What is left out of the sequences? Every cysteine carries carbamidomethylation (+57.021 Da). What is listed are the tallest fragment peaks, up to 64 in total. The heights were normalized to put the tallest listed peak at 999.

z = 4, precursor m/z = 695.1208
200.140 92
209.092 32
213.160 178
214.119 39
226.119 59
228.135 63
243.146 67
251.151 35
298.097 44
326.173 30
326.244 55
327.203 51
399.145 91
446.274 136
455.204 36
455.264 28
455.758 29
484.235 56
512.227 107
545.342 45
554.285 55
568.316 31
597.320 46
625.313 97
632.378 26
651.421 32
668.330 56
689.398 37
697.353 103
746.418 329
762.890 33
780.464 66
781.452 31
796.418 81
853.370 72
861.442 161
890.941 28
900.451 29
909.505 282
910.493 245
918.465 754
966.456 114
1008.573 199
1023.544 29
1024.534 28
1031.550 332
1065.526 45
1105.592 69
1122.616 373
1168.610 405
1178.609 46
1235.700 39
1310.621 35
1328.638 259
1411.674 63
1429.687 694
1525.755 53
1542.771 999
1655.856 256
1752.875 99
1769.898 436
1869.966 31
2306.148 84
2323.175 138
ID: VLNKPVEEVNIITCHLGN(deam)GGSVSAIR
Confidence: high
Also possible: none found
Mods: deamidation on N18; Molecular formula: C119H201N35O39S; Backbone bonds with an ion: 20 of 25; Observed mass: 2776.454 Da; Residues the ladder does not order: V1-L2, P5-V6, S23-R26
Peaks accounted for: 200.140 internal LN-CO, 213.160 b(2)+, 214.119 internal VN, 228.135 internal LN, 243.146 internal NK, 251.151 internal HL, 298.097 internal CH, 326.173 internal PVE, 327.203 b(3)+, 399.145 internal TCH, 446.274 y(4)+, 512.227 internal ITCH, 545.342 y(5)+, 554.285 internal PVEEV, 632.378 y(6)+, 651.421 b(6)+, 668.330 internal PVEEVN, 689.398 y(7)+, 746.418 y(8)+, 762.890 y(15)-H2O++, 780.464 b(7)+, 861.442 y(9)+, 900.451 y(10)-H2O+, 909.505 b(8)+, 918.465 y(10)+, 1008.573 b(9)+, 1031.550 y(11)+, 1105.592 b(10)-NH3+, 1122.616 b(10)+, 1168.610 y(12)+, 1235.700 b(11)+, 1310.621 y(13)-H2O+, 1328.638 y(13)+, 1411.674 y(14)-H2O+, 1429.687 y(14)+, 1525.755 y(15)-NH3+, 1542.771 y(15)+, 1655.856 y(16)+, 1752.875 y(17)-NH3+, 1769.898 y(17)+, 2306.148 y(22)-NH3+, 2323.175 y(22)+

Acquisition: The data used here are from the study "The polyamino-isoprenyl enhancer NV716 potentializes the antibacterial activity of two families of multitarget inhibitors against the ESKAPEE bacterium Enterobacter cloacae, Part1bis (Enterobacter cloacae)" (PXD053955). Source species: Enterobacter cloacae. Recorded for this sample: strain: ATCC 23355; material: cell lysate; extract: streptavidin enrichment of click-labelled proteins. The digesting enzyme was trypsin. The data come from Q Exactive Plus. Where isotope peaks gave a fragment's charge, it was converted to its singly charged m/z.